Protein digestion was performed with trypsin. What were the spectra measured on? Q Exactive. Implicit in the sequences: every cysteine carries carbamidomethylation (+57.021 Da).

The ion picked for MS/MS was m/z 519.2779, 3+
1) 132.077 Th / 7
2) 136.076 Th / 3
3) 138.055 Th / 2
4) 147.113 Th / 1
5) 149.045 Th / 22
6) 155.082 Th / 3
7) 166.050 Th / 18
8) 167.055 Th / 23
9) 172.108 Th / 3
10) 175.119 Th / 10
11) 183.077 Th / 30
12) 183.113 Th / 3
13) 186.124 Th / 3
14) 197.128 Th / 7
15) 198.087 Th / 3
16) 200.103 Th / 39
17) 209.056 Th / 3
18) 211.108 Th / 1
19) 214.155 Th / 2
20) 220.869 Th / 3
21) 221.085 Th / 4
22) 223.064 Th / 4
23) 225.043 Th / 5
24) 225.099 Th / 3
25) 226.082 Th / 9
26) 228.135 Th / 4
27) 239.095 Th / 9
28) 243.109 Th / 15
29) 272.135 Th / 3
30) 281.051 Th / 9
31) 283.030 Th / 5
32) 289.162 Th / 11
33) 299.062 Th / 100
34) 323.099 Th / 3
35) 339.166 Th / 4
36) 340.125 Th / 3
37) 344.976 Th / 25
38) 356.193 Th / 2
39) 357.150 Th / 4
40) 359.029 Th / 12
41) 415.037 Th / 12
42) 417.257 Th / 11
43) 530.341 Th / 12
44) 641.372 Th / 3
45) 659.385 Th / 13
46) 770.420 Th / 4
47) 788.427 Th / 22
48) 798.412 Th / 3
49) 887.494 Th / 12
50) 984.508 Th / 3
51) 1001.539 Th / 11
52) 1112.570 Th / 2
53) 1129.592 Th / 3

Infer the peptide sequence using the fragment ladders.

The 3+ precursor ion, m/z 519.2779, has neutral mass 1554.812 Da.

y ions read from the C-terminal end; the starting point is water plus a proton (19.018):
y1 175.119: +156.101 = R
y2 289.162: +114.043 = N
y3 417.257: +128.095 = K
y4 530.341: +113.084 = L/I
y5 659.385: +129.044 = E
y6 788.427: +129.042 = E
y7 887.494: +99.067 = V
y8 1001.539: +114.045 = N
y9 1129.592: +128.053 = Q
End of the y ladder to MH+: 426.23 = a gap, left open

So far the sequence reads [426.23 Da]QNVEELKNR, with masses in place of the unread parts. Leu and Ile weigh the same, so both are written L.

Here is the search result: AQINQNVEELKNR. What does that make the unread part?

- AQIN: calculated 426.223, observed 426.23
Calculated mass 1554.811 Da; observed 1554.812 Da.

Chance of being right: 0.99
Matched peaks: a2 172.11 | y1 175.12 | b2-NH3 183.08 | b2 200.10 | y2-NH3 272.14 | y2 289.16 | internal-QIN 356.19 | internal-NQN 357.15 | y3 417.26 | y4 530.34 | y5-H2O 641.37 | y5 659.39 | y6-H2O 770.42 | y6 788.43 | y7 887.49 | y8-NH3 984.51 | y8 1001.54 | y9-NH3 1112.57 | y9 1129.59